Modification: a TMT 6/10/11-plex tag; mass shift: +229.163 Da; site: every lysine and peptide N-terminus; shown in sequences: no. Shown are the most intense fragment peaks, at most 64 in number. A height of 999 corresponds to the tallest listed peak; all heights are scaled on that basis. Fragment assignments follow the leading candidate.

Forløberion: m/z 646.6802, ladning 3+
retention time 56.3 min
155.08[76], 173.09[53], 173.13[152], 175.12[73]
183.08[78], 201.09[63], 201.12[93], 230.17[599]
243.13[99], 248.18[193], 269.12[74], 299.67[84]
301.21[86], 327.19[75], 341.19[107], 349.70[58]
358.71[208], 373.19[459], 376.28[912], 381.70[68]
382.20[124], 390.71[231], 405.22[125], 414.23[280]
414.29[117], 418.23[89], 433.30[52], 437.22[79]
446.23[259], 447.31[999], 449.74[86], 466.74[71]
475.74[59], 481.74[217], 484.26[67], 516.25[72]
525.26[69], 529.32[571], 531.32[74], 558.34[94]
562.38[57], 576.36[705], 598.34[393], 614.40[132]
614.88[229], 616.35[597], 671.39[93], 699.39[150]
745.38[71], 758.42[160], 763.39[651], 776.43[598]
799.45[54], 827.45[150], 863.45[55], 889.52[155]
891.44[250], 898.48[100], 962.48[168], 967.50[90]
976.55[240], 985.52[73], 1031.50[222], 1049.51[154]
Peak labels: 173.09 int. EA-CO | 173.13 int. SL-CO | 183.08 int. EA-H2O | 201.09 int. EA | 201.12 int. SL | 230.17 cleaved tag | 243.13 int. LE | 301.21 b1 | 376.28 y1 | 414.29 b2 | 447.31 y2 | 529.32 b3 | 558.34 y3-H2O | 576.36 y3 | 598.34 b4-H2O | 616.35 b4 | 699.39 b5-CH4SO | 745.38 b5-H2O | 758.42 y5-H2O | 763.39 b5 | 776.43 y5 | 827.45 b6-CH4SO | 863.45 a6 | 889.52 y6 | 891.44 b6 | 898.48 b7-CH4SO | 962.48 b7 | 976.55 y7 | 985.52 b8-CH4SO | 1031.50 b8-H2O | 1049.51 b8
Leading candidate: ALDSM[Oxidation]QASLEAEAK [near certain, 99%]
Chemical formula: C76[13C]8H142N18[15N]2O29S | Calculated mass: 1937.0181 Da | Precursor mass error: +0.3 ppm | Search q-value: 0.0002 | Measured neutral mass: 1937.019 Da | Stretches of unproven order: E10-A11

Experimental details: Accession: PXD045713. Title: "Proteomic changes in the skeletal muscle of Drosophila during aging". Sample source (organism): Drosophila melanogaster. Recorded for this sample: run type: fraction series; strain: w1118; material: thorax (skeletal muscle), male; mixed conditions: age 1 week and 8 weeks; fraction: 12. The proteins had been digested by trypsin. Acquisition: HCD on Orbitrap Fusion.